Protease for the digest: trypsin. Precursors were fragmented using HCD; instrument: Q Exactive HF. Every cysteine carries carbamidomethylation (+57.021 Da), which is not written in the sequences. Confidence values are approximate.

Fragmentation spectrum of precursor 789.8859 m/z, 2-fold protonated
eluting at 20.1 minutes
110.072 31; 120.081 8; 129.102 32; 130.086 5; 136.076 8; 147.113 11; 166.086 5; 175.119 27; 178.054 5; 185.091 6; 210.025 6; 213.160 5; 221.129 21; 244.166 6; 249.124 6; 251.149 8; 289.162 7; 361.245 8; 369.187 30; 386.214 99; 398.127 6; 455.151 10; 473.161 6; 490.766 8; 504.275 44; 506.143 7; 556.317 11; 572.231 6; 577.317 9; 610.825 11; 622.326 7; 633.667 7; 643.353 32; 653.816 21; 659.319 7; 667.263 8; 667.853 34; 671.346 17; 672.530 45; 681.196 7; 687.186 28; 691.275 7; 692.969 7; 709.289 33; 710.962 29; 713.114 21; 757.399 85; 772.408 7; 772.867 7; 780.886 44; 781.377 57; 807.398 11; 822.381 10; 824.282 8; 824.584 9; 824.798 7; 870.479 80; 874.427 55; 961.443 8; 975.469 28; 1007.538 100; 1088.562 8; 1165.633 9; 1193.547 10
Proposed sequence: EDNGGVHLNSGIPNR
Confidence: 99%
Mods: none
Molecular formula: C64H103N23O24
Calculated mass: 1577.7546 Da
Mass error: +1.7 ppm
Matched intensity: 60%
Annotation: 110.07 imm H, 175.12 y1, 251.15 internal HL, 289.16 y2, 369.19 y3-NH3, 386.21 y3, 398.13 b4-H2O, 455.15 b5-H2O, 473.16 b5, 504.28 y9 2+, 556.32 y5, 572.23 b6, 610.83 y12 2+, 643.35 y6, 667.85 y13 2+, 691.28 b7-H2O, 709.29 b7, 757.40 y7, 780.89 parent-H2O 2+, 781.38 parent-NH3 2+, 822.38 b8, 870.48 y8, 1007.54 y9, 1193.55 b12